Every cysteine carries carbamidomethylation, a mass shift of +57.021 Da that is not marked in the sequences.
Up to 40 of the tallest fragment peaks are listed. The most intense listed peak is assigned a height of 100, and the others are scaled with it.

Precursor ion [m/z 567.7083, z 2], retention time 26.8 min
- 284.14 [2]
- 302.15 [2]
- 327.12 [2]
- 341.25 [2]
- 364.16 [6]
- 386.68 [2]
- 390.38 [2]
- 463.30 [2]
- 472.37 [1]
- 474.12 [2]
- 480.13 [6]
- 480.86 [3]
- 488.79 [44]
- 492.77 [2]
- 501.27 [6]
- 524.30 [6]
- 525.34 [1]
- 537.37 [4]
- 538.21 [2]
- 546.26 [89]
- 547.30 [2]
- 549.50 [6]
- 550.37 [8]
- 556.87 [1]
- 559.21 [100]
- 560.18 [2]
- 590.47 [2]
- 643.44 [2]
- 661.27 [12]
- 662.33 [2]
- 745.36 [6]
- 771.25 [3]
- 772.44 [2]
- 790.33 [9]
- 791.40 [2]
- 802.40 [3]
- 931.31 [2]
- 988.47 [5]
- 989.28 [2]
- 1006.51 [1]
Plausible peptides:
#1 (carb)-DWECHCGK, fairly high, 85%
Modifications: carbamylation on the N-terminus
Formula: C45H63N15O16S2
Calculated monoisotopic mass: 1133.4019 Da
Mass error: +0.2 ppm
Matched intensity: 27%
Backbone bonds with an ion: 7 of 7
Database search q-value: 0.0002
Protein: DNA-directed RNA polymerase subunit beta' (rpoC, P37871)
Position in protein: 57-64
Taxon: Bacillus subtilis
Measured neutral mass: 1133.402 Da
Residues whose order the peaks leave open: none
Fragment ions:
* 327.12 = b_2-H2O+
* 364.16 = y_3+
* 474.12 = b_3+
* 488.79 = y_7++
* 501.27 = y_4+
* 661.27 = y_5+
* 662.33 = y_5+ 13C
* 771.25 = b_5+
* 790.33 = y_6+
* 791.40 = y_6+ 13C
* 931.31 = b_6+
* 988.47 = b_7+
* 989.28 = b_7+ 13C

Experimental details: The biological source of the sample is Bacillus subtilis subsp. subtilis str. 168. The sample: strain: 168 trp+; material: cells; extract: Lys-C digest; method: LTQ Orbitrap Elite, CID. For these spectra the fragmentation method was CID. Fragment tolerance: 0.5 m/z.